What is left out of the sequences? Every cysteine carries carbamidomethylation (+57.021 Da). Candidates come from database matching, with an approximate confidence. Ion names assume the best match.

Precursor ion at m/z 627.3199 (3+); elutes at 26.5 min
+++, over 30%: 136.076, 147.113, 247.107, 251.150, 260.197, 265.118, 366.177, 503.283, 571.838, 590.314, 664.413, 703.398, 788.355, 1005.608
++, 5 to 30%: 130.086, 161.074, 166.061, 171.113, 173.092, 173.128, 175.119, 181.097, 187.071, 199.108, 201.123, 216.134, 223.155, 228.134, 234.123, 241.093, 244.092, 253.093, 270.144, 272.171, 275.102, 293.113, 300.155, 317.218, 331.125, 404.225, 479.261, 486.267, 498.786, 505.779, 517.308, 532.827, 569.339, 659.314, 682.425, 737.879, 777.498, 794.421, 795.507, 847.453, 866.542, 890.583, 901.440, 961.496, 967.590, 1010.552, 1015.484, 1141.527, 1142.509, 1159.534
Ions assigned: 130.09 y1-NH3, 136.08 Imm-Y, 147.11 y1, 173.13 int. SL-CO, 187.07 int. GE, 201.12 int. SL, 228.13 int. IN, 244.09 int. GGE, 260.20 y2, 265.12 a2, 275.10 b2-H2O, 293.11 b2, 300.16 int. GEL, 331.13 int. SGGE, 503.28 y5, 590.31 y6, 659.31 b5-H2O, 703.40 y7, 737.88 y14++, 788.36 b6-H2O, 794.42 y15++, 847.45 y9, 901.44 b7-H2O, 961.50 y10, 1015.48 b8-H2O, 1159.53 b10-H2O
Potential peptides:
1. EYIDREINGSLSGGELK	99%
Calculated mass: 1878.9323 Da
Matched intensity: 51%
Backbone bonds with an ion: 9 of 16
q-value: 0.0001
Protein: Lipopolysaccharide export system ATP-binding protein LptB (lptB_1, C7GG34)
Position in protein: 126-142
Stretches of unproven order: E1-Y2, D4-I7, G9-S10, G13-E15

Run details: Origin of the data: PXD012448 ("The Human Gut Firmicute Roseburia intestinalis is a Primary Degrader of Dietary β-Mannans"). In terms of species, the sample is from Roseburia intestinalis L1-82. Sample details: strain: L1-82; genome: PRJNA30005; medium: YCFA with 0.5% glucose; time: mid-exponential phase. Digested with trypsin. Instrument: Q Exactive; fragmentation: HCD.